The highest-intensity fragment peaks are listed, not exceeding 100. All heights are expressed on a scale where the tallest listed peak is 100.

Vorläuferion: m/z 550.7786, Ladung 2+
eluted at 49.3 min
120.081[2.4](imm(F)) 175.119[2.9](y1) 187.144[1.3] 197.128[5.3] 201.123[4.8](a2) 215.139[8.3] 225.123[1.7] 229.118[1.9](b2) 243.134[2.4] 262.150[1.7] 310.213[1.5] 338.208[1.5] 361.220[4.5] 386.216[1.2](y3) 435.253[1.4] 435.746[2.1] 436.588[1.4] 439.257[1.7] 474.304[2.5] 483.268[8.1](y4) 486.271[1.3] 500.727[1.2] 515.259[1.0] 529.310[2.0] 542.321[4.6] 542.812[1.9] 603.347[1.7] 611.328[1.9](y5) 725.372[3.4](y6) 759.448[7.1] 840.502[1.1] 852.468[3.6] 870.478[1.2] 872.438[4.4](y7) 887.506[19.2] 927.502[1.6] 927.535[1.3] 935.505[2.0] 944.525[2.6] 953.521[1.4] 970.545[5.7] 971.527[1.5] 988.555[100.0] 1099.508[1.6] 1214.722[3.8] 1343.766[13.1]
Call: DIFNQPPNR (90%)
PTMs: none
Cleavages seen: 6 of 8
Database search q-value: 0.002
From protein: Katanin-interacting protein (KATNIP, O60303)
Residues: 839-847
Protein's organism: Homo sapiens
Measured neutral mass: 1099.543 Da
Residues the ladder does not order: D1-I2, P7-N8

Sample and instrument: Sampled organism(s): Homo sapiens. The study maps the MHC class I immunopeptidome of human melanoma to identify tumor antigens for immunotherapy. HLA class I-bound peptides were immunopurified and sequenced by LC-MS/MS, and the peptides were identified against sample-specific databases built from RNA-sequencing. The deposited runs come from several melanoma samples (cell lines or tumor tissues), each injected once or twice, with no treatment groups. Sample conditions: extract: MHC class I immunoprecipitated peptides. The peptides went into the measurement without being digested by a protease. Measured on orbitrap.